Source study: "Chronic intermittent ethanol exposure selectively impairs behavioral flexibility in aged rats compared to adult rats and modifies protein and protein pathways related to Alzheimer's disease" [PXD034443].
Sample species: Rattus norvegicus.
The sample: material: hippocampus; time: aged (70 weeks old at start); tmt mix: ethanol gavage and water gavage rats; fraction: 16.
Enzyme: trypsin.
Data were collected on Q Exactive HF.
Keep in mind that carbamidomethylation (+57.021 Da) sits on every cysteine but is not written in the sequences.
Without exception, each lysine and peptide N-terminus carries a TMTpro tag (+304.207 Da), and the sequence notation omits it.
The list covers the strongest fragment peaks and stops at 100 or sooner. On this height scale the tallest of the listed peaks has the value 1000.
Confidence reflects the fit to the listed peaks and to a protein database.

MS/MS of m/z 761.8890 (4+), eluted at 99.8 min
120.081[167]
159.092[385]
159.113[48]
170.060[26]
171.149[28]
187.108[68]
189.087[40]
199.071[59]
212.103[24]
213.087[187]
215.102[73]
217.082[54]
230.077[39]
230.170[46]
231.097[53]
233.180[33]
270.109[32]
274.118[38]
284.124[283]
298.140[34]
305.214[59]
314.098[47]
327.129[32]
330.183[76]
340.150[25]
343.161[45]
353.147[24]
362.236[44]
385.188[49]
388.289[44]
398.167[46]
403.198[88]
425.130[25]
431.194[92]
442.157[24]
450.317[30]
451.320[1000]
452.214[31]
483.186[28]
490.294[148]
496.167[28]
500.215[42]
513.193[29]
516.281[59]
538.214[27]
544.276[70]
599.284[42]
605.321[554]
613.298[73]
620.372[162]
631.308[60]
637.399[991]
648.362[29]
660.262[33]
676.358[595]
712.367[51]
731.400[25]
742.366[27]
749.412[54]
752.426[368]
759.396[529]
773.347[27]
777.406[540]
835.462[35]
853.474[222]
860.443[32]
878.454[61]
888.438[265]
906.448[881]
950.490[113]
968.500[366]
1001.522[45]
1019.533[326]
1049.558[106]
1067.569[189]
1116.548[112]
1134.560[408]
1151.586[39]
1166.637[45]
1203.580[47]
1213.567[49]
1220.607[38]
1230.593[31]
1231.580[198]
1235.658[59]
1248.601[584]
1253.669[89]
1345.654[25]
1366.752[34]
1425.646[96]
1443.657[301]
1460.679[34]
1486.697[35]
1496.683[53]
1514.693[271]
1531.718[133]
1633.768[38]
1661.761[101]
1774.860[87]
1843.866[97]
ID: GQDATELDNPDAFLSVVDTDWK (confident, 99%)
PTMs: only the fixed ones; Chemical formula: C122[13C]14H208N28[15N]4O46; Theoretical neutral mass: 3043.5272 Da; Error: -0.1 ppm; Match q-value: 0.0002; Neutral mass: 3043.527 Da
Ion assignments: 120.081 (Imm-F), 159.092 (Imm-W), 159.113 (internal-SV-CO), 187.108 (internal-SV), 189.087 (internal-DT-CO), 199.071 (internal-DT-H2O), 212.103 (internal-NP), 213.087 (internal-PD), 215.102 (internal-VD), 217.082 (internal-DT), 230.077 (internal-DN), 231.097 (internal-TE), 284.124 (internal-PDA), 305.214 (cleaved tag), 327.129 (internal-DNP), 343.161 (internal-LDN), 362.236 (b1), 398.167 (internal-NPDA), 431.194 (internal-PDAF), 442.157 (internal-DNPD), 451.320 (y1), 490.294 (b2), 544.276 (internal-PDAFL), 605.321 (b3), 620.372 (y2-NH3), 631.308 (internal-PDAFLS), 637.399 (y2), 648.362 (a4), 676.358 (b4), 749.412 (a5), 752.426 (y3), 759.396 (b5-H2O), 777.406 (b5), 835.462 (y4-H2O), 853.474 (y4), 878.454 (a6), 888.438 (b6-H2O), 906.448 (b6), 950.490 (y5-H2O), 968.500 (y5), 1001.522 (b7-H2O), 1019.533 (b7), 1049.558 (y6-H2O), 1067.569 (y6), 1116.548 (b8-H2O), 1134.560 (b8), 1166.637 (y7), 1220.607 (y19++), 1230.593 (b9-H2O), 1231.580 (b9-NH3), 1235.658 (y8-H2O), 1248.601 (b9), 1253.669 (y8), 1345.654 (b10), 1366.752 (y9), 1443.657 (b11-NH3), 1460.679 (b11), 1514.693 (b12-NH3), 1531.718 (b12), 1661.761 (b13-NH3)